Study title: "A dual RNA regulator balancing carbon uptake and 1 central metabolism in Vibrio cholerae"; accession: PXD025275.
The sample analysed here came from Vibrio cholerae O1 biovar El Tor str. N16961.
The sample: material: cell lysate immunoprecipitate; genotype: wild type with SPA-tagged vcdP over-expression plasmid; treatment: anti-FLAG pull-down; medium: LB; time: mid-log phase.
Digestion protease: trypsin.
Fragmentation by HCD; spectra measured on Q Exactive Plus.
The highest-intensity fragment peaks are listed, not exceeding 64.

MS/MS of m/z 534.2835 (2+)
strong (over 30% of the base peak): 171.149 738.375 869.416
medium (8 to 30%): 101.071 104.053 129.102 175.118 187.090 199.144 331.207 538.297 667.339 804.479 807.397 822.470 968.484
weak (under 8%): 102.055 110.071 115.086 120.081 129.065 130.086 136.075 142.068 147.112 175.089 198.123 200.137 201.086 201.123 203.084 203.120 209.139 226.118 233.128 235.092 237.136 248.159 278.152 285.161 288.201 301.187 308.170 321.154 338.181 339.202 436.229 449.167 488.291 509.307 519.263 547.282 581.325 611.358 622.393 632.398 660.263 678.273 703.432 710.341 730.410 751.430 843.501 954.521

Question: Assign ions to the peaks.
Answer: 102.055 [imm E], 104.053 [imm M], 136.075 [imm Y], 171.149 [a2], 175.089 [internal MA-CO], 175.118 [y1], 199.144 [b2], 201.086 [internal AE], 201.123 [internal SL], 203.084 [internal MA], 321.154 [y2-NH3], 338.181 [y2], 538.297 [y4], 667.339 [y5], 738.375 [y6], 869.416 [y7], 968.484 [y8]

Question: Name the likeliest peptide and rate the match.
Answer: {"VVMAESLYR": "99%"}